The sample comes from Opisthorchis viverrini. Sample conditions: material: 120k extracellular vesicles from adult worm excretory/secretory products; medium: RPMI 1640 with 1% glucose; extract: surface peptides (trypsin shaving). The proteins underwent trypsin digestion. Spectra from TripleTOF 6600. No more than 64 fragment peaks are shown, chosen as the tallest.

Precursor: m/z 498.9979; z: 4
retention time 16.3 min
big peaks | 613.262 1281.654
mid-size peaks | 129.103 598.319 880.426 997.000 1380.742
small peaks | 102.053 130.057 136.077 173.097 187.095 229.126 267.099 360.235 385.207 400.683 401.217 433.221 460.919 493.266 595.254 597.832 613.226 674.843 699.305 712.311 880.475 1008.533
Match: HGTSTEVSSVKPEMYGKR [0.90]
Chemical formula: C84H137N25O29S
Mass error: -5.5 ppm
Intensity explained: 61%
Bonds covered: 5 of 17
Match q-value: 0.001
Order not shown by the fragments: H1-E6, S8-V10, P12-Y15, G16-R18
Assignments: y11 1281.65, b6 613.26, y7 880.43, precursor++ 997.00, y12 1380.74, y8 1008.53, y12+++ 460.92, imm. Y 136.08, y3 360.24, b6-H2O 595.25